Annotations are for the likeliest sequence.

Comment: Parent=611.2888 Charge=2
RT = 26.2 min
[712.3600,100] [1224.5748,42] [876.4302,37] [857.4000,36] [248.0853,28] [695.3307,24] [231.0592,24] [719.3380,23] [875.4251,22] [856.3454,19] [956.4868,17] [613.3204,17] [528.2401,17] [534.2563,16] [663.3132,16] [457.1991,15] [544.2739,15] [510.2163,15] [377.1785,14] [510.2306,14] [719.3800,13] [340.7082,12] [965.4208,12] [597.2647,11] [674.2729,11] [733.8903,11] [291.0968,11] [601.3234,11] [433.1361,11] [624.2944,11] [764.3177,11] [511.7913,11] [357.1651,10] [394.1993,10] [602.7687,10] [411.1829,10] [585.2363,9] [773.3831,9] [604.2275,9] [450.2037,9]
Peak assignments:
- y2 +ND, 248.0853
- y4 +YV, 510.2163
- b8, 712.3600
- b9 +Y, 875.4251
- y2-NH3, 231.0592
- y7-NH3, 764.3177
- b8-NH3, 695.3307
- b9-H2O, 857.4000
- b10-H2O, 956.4868
- precursor-NH3++, 602.7687
Assignment: ALAANGDVYVND
Conf.: 0.60

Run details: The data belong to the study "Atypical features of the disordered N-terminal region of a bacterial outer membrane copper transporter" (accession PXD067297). Sample organism: Caulobacter vibrioides NA1000. Experimental condition: strain: NA1000; medium: PYE. Proteolysis: trypsin. Acquisition was done on timsTOF Pro.